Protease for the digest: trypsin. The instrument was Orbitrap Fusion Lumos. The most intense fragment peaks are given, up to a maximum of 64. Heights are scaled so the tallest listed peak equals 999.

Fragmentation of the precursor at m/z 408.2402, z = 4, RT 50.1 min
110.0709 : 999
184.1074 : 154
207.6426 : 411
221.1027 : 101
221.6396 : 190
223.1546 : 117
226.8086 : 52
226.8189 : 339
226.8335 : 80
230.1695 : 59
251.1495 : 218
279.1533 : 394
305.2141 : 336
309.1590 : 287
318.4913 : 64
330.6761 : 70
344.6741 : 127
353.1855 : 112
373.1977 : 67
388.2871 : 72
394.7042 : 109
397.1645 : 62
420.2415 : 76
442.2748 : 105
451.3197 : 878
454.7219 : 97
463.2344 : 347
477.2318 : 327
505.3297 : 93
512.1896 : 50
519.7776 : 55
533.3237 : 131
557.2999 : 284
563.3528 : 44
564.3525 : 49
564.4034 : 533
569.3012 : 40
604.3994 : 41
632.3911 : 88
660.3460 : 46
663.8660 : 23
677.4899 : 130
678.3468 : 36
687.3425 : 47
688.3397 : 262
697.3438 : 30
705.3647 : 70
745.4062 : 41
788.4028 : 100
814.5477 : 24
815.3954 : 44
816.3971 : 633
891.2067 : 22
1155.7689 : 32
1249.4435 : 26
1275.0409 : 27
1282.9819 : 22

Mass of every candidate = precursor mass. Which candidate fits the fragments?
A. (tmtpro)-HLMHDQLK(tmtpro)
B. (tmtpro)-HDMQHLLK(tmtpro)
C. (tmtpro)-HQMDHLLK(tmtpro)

Answer: B
b and y ions matched to peaks: 4 for A, 13 for B and 9 for C.

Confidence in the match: firm
Matched peaks: imm. H = 110.07, y1 = 451.32, b4 = 816.40, y2 = 564.40, b2++ = 279.15, whole tag = 305.21, b5++ = 477.23, b2 = 557.30, b3 = 688.34, HL internal = 251.15, b1++ = 221.64, y3 = 677.49, b3++ = 344.67, HL-CO internal = 223.15, b1 = 442.27, a4 = 788.40, b5+++ = 318.49, MQH internal = 397.16, DMQH internal = 512.19, a3 = 660.35, y4 = 814.55